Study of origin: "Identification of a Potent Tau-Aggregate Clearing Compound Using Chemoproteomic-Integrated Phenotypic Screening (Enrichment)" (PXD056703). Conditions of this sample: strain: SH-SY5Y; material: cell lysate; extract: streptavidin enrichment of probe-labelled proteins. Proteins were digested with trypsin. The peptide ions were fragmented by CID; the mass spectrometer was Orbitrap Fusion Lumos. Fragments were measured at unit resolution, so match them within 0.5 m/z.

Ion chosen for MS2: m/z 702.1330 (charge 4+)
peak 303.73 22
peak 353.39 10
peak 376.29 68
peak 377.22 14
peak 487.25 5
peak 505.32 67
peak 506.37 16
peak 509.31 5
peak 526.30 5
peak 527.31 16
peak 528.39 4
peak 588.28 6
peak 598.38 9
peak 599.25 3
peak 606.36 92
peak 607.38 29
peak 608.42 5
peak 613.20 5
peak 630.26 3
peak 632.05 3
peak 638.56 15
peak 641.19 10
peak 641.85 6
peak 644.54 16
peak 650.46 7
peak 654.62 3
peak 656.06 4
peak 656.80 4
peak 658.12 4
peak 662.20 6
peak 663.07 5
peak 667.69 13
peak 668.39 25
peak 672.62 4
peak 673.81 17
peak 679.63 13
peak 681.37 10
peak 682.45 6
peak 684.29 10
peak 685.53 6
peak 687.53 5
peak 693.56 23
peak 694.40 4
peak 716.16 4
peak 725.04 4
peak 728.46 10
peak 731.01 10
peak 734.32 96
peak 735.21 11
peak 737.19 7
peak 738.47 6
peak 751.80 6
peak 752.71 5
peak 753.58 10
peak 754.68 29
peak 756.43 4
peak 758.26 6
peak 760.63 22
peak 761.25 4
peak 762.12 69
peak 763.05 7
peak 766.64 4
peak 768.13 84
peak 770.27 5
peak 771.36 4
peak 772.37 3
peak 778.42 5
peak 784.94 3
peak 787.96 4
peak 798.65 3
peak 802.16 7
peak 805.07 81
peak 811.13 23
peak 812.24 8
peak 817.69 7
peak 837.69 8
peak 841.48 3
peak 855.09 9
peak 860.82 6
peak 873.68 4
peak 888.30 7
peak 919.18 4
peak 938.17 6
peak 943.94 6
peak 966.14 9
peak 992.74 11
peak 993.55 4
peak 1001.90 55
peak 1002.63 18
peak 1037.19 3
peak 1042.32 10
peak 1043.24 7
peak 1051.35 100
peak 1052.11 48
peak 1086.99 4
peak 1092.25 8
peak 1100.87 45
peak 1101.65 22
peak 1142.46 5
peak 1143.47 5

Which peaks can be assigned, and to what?
303.73	y3++
353.39	y4++
376.29	y1
377.22	y1 isotope
505.32	y2
506.37	y2 isotope
509.31	b5-H2O
527.31	b5
528.39	b5 isotope
598.38	b6
599.25	b6 isotope
606.36	y3
607.38	y3 isotope
679.63	y18+++
681.37	b7-H2O
760.63	y21+++
841.48	b9
855.09	y15++
919.18	y16++
966.14	b20++
992.74	b21-H2O++
1001.90	b21++
1051.35	b22++
1100.87	b23++

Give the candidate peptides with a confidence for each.
1. LLQTAATAAQQGGQANHPTAAVVTEK(+229.16), 0.99

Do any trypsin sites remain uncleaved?
There are none.